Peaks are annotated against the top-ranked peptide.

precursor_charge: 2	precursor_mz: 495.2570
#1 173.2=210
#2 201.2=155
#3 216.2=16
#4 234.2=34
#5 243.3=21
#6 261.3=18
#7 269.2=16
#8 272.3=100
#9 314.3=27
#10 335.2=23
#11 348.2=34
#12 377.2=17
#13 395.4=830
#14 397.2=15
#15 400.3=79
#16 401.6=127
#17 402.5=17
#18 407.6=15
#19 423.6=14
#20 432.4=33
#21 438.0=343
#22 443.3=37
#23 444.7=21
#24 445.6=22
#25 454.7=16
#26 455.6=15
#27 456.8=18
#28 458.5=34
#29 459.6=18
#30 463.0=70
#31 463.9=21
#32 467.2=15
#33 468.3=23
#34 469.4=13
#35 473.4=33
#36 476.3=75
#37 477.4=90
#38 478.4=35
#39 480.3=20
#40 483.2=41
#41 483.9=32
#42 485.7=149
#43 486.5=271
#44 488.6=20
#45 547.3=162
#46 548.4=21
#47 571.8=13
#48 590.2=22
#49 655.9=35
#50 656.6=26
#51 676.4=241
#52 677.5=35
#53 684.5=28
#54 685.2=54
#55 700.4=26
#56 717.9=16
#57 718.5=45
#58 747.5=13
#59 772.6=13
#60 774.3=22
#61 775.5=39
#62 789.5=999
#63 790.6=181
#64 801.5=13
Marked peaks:
272.3,y2+ +PR
400.3,y3+ +Q
547.3,y4+ +M[Oxidation]
676.4,y5+ +E
789.5,y6+ +L
395.4,y6++
444.7,y7++ +V
201.2,b2+ +TV
314.3,b3+ +L
443.3,b4+ +E
590.2,b5+ +M[Oxidation]
700.4,b6-H2O+
173.2,a2+
486.5,precursor-H2O++
548.4,y4+ iso1
677.5,y5+ iso1
790.6,y6+ iso1
Putative peptide: TVLEM[Oxidation]QPR (0.99)
Modifications: oxidation on M5 | Cleavages seen: 6 of 7 | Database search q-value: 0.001 | Observed mass: 988.499 Da | Residues the ladder does not order: P7-R8

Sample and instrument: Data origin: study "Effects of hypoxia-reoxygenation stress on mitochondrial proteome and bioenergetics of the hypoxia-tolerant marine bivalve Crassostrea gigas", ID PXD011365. Sample species: Magallana gigas. Sample conditions: material: gill mitochondria. Proteins were cut into peptides with trypsin. These are CID spectra. Fragment tolerance: 0.5 m/z.